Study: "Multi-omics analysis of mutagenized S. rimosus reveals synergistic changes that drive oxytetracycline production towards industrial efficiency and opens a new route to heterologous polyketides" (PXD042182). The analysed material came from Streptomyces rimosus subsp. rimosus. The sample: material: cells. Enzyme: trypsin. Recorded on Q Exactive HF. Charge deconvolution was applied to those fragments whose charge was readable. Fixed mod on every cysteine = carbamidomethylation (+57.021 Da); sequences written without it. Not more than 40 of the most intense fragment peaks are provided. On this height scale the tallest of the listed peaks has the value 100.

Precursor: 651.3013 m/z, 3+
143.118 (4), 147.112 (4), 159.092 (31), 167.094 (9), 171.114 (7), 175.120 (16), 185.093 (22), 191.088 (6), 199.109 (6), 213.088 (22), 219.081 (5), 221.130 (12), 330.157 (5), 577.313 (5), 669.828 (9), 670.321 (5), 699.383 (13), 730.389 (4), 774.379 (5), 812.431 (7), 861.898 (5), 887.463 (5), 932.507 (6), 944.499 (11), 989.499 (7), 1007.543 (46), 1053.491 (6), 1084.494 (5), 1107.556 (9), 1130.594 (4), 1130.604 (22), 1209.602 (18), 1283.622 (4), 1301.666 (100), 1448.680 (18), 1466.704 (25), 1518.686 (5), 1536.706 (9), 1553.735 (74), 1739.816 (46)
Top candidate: [Delta:H(2)C(2)]-ADWSQESDHERPLAER, 35%; or another sequence or form, 65%
Precursor neutral mass: 1950.882 Da
Peak annotations:
- y1, 175.120
- y8, 1007.543
- y10, 1209.602
- y11^2, 669.828
- y12, 1466.704
- y13, 1553.735
- y14, 1739.816
- b2, 213.088
- y13-NH3, 1536.706
- y14-NH3^2, 861.898
- a2, 185.093
- imm. W, 159.092